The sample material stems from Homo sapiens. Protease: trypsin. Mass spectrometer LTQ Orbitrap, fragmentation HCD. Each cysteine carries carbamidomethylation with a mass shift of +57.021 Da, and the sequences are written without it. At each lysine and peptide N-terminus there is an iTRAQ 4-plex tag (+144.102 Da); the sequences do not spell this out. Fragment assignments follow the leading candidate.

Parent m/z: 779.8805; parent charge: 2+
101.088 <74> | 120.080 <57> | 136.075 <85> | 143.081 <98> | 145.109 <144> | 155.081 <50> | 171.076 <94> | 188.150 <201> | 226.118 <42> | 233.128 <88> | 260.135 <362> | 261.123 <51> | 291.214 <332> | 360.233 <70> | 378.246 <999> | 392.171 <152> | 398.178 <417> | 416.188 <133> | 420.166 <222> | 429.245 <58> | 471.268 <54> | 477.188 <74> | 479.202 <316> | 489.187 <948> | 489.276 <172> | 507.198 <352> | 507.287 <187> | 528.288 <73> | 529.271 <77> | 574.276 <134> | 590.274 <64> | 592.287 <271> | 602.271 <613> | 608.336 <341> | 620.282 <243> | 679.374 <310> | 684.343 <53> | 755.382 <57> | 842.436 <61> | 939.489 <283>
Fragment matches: 136.075 immonium Y, 145.109 tag ion, 233.128 internal PY-CO, 260.135 b1, 261.123 internal PY, 291.214 y1, 360.233 y2-H2O, 378.246 y2, 392.171 a2, 420.166 b2, 479.202 a3, 489.187 b3-H2O, 489.276 y3-H2O, 507.198 b3, 507.287 y3, 592.287 a4, 602.271 b4-H2O, 608.336 y4, 620.282 b4, 679.374 y5, 842.436 y6, 939.489 y7
Proposed sequence: DCSLPYATESK, 90%
Mods: only the fixed ones; Monoisotopic mass: 1557.7588 Da; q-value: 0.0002; Neutral mass: 1557.746 Da; Order not fixed by the main ion series: none